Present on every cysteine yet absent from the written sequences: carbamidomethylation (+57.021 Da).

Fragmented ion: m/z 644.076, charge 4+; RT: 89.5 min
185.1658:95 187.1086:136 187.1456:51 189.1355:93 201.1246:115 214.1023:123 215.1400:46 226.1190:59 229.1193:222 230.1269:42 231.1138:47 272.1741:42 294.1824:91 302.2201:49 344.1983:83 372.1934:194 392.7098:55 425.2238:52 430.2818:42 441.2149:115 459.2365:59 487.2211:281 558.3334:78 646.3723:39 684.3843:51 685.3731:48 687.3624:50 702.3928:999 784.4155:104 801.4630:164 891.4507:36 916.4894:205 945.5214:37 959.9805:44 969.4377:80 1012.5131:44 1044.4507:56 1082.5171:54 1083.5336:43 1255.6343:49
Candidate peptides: {"VGSVDERPGITGVSHLFEHMMFK": "60%"}
Interpreted peaks: 226.1190 = b3-18; 294.1824 = y2; 372.1934 = b7^2; 425.2238 = y3; 969.4377 = y7; 1082.5171 = y8

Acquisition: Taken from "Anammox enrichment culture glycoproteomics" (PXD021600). The study covers Candidatus Kuenenia stuttgartensis and Candidatus Brocadia sapporoensis. The sample: material: enrichment culture biomass. Digestion was done with trypsin. Recorded with HCD fragmentation (instrument: Q Exactive).